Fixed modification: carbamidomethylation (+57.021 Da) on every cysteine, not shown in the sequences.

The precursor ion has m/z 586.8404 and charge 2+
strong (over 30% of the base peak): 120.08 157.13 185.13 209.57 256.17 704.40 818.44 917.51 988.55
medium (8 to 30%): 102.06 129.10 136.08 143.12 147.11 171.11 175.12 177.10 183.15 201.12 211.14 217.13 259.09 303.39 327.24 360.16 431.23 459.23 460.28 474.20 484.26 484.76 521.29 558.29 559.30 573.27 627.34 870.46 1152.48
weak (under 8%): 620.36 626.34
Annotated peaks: 147.11 (y1); 460.28 (y4); 704.40 (y6); 818.44 (y7); 917.51 (y8); 988.55 (y9); 185.13 (b2); 256.17 (b3); 129.10 (y1-18); 327.24 (y3-18); 157.13 (a2); 143.12 (int AV-28); 171.11 (int AV); 360.16 (int PFD); 459.23 (int PFDV); 474.20 (int NPFD); 558.29 (int PFDVV); 120.08 (immonium F)
ID: ALAVNPFDVVK
Assignment confidence: 99%
Competing matches: none
Mods: none; Chemical formula: C55H89N13O15; Mass error: +5.2 ppm; Cleavages seen: 6 of 10; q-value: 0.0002; Protein: Mitochondrial glutamate carrier 2 (GC1, Q9VGF7); Residues: 241-251; Taxon: Drosophila melanogaster

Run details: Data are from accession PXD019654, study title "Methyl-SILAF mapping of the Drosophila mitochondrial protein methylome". Sample from Drosophila melanogaster. Digested with trypsin. Precursors were fragmented using HCD.